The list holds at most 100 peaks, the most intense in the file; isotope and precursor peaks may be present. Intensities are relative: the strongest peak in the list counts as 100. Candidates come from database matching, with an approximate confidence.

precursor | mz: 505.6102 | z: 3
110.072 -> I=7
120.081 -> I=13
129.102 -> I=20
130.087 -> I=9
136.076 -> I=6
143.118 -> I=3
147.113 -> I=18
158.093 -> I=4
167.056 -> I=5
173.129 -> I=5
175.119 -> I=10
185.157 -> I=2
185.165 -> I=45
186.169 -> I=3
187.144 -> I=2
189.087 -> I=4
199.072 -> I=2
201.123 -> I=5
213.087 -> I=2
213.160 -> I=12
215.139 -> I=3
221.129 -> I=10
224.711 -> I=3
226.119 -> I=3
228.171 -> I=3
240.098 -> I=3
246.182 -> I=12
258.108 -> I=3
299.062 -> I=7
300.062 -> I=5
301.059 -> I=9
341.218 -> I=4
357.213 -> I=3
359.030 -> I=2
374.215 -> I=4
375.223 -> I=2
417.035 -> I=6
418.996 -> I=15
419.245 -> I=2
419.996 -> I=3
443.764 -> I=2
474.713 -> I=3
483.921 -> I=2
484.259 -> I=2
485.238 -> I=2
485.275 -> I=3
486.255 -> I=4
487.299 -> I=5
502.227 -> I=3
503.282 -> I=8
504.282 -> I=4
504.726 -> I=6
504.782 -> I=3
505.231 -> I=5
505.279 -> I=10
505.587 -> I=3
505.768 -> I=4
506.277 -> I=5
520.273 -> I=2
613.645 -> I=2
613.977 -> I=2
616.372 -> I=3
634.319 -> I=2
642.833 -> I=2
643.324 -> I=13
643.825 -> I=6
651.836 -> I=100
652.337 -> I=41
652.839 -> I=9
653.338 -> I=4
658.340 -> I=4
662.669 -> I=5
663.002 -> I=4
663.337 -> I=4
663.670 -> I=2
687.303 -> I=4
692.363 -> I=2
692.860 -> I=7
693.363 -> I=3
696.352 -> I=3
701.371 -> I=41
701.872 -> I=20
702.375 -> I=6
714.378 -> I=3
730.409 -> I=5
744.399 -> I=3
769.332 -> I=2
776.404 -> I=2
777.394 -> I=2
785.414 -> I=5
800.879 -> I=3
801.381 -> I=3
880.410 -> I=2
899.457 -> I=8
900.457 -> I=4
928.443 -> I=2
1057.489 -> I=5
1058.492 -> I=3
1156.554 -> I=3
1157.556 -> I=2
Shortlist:
#1 LVSREEANLQEVK - 0.99
Theoretical neutral mass: 1513.8100 Da
Error: -0.8 ppm
Cleavages seen: 9 of 12
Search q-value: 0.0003
Measured neutral mass: 1513.809 Da
Stretches of unproven order: S3-E6
Interpreted peaks:
| m/z | ion |
|---|---|
| 129.102 | y1-H2O |
| 130.087 | y1-NH3 |
| 147.113 | y1 |
| 185.165 | a2 |
| 186.169 | a2 isotope |
| 213.160 | b2 |
| 228.171 | y2-H2O |
| 240.098 | int QE-H2O |
| 246.182 | y2 |
| 258.108 | int QE |
| 357.213 | y3-H2O |
| 375.223 | y3 |
| 485.238 | int NLQE |
| 485.275 | y4-H2O |
| 486.255 | y4-NH3 |
| 502.227 | int SREE |
| 503.282 | y4 |
| 504.282 | y4 isotope |
| 616.372 | y5 |
| 642.833 | y11-H2O++ |
| 643.324 | y11-NH3++ |
| 643.825 | y11-NH3++ isotope |
| 651.836 | y11++ |
| 652.337 | y11++ isotope |
| 652.839 | y11++ 2nd isotope |
| 653.338 | y11++ 3rd isotope |
| 692.363 | y12-H2O++ |
| 692.860 | y12-NH3++ |
| 693.363 | y12-NH3++ isotope |
| 701.371 | y12++ |
| 701.872 | y12++ isotope |
| 702.375 | y12++ 2nd isotope |
| 714.378 | b6 |
| 730.409 | y6 |
| 785.414 | b7 |
| 899.457 | b8 |
| 900.457 | b8 isotope |

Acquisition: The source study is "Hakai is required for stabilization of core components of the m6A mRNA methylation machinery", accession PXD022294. Sample source (organism): Drosophila melanogaster. The sample: strain: S2R+; material: cells; genotype: control knockdown (lacZ dsRNA). The peptides result from digestion with trypsin. Spectra from Q Exactive Plus, fragmentation method HCD.